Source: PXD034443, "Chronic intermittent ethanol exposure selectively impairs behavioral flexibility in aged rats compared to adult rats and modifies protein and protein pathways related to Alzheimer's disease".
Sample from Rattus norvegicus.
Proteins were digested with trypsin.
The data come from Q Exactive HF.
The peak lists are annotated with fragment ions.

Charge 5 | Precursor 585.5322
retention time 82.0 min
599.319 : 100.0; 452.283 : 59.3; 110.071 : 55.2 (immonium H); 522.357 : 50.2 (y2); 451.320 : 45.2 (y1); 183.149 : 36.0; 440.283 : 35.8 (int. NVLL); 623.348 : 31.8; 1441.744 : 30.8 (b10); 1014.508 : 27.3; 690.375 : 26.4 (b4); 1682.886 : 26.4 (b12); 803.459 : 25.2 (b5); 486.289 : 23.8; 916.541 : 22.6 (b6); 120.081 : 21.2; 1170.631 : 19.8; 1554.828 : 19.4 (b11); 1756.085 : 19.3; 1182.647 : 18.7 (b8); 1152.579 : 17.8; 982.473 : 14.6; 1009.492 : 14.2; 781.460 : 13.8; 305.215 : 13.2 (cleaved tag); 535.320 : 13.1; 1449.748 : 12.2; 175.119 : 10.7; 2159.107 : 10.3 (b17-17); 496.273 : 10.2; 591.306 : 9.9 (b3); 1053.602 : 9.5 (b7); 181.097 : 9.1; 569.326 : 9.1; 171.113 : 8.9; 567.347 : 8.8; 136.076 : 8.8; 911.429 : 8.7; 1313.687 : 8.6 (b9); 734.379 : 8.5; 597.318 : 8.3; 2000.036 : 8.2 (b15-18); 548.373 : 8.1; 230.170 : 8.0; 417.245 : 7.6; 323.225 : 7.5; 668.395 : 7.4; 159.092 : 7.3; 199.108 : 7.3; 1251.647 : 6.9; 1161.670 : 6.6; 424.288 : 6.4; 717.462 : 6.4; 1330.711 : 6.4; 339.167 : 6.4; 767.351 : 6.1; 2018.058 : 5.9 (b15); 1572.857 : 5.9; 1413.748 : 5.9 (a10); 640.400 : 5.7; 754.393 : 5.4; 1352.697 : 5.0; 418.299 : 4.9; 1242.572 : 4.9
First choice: (+304.21)-DGNVLLHEMQIQHPTASLIAK(+304.21)
Match confidence: weak
Other possibilities: (+304.21)-DGNVLLHEMQIQHPTASIIAK(+304.21), very weak
Mass alone cannot separate the I and L versions.
Measured neutral mass: 2922.625 Da